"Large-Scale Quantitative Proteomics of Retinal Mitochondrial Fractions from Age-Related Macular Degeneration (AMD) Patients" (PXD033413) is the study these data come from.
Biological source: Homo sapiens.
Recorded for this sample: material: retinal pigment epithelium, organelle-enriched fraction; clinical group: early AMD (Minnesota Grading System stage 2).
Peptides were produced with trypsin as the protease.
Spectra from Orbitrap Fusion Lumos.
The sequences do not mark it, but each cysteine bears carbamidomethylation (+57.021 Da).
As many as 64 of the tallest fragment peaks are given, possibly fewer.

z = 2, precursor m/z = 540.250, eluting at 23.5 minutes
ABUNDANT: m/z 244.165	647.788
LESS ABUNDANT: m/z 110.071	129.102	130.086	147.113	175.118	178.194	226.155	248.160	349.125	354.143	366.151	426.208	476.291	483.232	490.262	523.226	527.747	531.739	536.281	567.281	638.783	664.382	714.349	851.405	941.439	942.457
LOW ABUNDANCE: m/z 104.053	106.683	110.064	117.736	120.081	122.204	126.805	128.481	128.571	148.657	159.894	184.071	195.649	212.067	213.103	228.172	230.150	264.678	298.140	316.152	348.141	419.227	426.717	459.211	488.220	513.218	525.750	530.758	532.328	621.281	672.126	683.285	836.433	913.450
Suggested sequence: NNHFSTMTK
Certainty: 0.99
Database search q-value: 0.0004; Precursor neutral mass: 1078.485 Da; Residues the ladder does not order: S5-M7
Peak labels: y1 (147.113); y2 (248.160); y5 (567.281); y6 (714.349); y7 (851.405); y7²⁺ (426.208); y8²⁺ (483.232); b3 (366.151); b4 (513.218); y1-H2O (129.102); y1-NH3 (130.086); y2-H2O (230.150); b2-NH3 (212.067); b3-H2O (348.141); b3-NH3 (349.125); b6-H2O (683.285); parent-NH3²⁺ (531.739); immonium M (104.053); immonium H (110.071); immonium F (120.081)